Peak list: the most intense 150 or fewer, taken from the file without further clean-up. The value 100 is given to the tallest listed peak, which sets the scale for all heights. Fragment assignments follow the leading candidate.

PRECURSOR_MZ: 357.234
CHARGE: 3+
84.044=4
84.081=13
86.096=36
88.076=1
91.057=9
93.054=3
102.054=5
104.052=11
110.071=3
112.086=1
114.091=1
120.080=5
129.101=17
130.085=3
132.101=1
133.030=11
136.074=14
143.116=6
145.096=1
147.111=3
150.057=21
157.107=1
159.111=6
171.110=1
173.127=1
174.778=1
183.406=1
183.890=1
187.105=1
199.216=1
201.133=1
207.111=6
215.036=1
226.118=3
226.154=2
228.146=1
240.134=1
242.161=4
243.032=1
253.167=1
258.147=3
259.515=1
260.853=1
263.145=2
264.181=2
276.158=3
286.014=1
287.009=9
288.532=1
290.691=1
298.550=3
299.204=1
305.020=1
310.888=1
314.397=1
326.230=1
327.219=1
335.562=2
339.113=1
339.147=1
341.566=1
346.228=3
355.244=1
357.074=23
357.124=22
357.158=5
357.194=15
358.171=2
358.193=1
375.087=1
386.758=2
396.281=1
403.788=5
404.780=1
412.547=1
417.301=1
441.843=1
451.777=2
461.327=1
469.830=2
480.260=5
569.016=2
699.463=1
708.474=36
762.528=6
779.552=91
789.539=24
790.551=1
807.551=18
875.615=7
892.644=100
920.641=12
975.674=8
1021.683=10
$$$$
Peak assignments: y1 at 150.057 | y2 at 263.145 | b2 at 228.146 | b3 at 327.219 | b4^2 at 242.161 | b5^2 at 290.691 | b6 at 708.474 | b7 at 807.551 | b8 at 920.641 | b6-17^2 at 346.228 | b7-18 at 789.539 | a7 at 779.552 | a8 at 892.644 | imm(K-17) at 84.081 | imm(L/I) at 86.096 | imm(M) at 104.052 | imm(R-17) at 112.086 | b7-18 isotope at 790.551
ID: RAVRPKVLM
ID confidence: 99%
Modified residues: none; Theoretical neutral mass: 1068.6590 Da; Share of listed intensity explained: 58%; Organism: Homo sapiens; Residues the ladder does not order: R1-A2

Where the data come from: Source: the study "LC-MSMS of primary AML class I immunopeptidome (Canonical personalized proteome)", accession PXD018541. Origin (species): Homo sapiens. Recorded for this sample: material: leukemic blasts; clinical group: acute myeloid leukemia; extract: MHC class I peptides. The peptides were not produced by a protease digestion step. Acquisition instrument: Q Exactive HF.